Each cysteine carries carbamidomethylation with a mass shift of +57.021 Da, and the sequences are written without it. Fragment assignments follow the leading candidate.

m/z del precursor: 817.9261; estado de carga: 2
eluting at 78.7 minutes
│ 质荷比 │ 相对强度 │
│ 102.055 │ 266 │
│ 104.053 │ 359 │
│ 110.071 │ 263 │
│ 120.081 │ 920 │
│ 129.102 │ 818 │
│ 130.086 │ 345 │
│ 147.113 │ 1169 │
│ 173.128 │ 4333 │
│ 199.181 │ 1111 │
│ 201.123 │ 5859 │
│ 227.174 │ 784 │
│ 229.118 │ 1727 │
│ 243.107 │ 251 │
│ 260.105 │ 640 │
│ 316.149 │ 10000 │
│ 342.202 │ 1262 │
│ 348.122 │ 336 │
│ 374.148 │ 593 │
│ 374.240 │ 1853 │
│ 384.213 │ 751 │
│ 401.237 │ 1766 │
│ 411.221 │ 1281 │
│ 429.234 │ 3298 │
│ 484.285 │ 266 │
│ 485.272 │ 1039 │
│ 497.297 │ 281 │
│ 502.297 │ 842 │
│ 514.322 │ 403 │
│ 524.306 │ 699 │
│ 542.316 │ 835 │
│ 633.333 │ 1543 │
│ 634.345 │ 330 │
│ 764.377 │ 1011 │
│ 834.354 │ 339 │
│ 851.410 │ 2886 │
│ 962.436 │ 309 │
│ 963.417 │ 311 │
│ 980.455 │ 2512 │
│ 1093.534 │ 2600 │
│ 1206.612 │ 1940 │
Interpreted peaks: 147.11 [y1 +K], 374.24 [y3 +NL], 502.30 [y4 +Q], 633.33 [y5 +M], 764.38 [y6 +M], 851.41 [y7 +S], 980.46 [y8 +E], 1093.53 [y9 +L], 1206.61 [y10 +L], 201.12 [b2 +SL], 316.15 [b3 +D], 429.23 [b4 +I], 542.32 [b5 +L], 129.10 [y1-H2O], 130.09 [y1-NH3], 484.29 [y4-H2O], 485.27 [y4-NH3], 962.44 [y8-H2O], 963.42 [y8-NH3], 411.22 [b4-H2O], 524.31 [b5-H2O], 173.13 [a2], 401.24 [a4], 514.32 [a5], 199.18 [internal-IL-CO], 227.17 [internal-IL], 229.12 [internal-LD], 243.11 [internal-QN], 260.11 [internal-MQ], 342.20 [internal-LDI], 348.12 [internal-ESM], 374.15 [internal-MQN], 102.06 [imm E], 104.05 [imm M]
Ranking:
- SLDILLESMMQNLK | 0.99
Modifications: none
Molecular formula: C70H123N17O23S2
Calculated mass: 1633.8419 Da
Precursor error: -2.6 ppm
Explained intensity: 95%
Protein's organism: Homo sapiens
Precursor neutral mass: 1633.838 Da
Order taken from the database: S1-L2, N12-L13

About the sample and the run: Material from Homo sapiens was analysed. Conditions of this sample: run type: fraction series; material: kidney cortex biopsy, pooled; fraction: gel slice 13. For digestion, trypsin was used. Acquisition instrument: Q Exactive HF.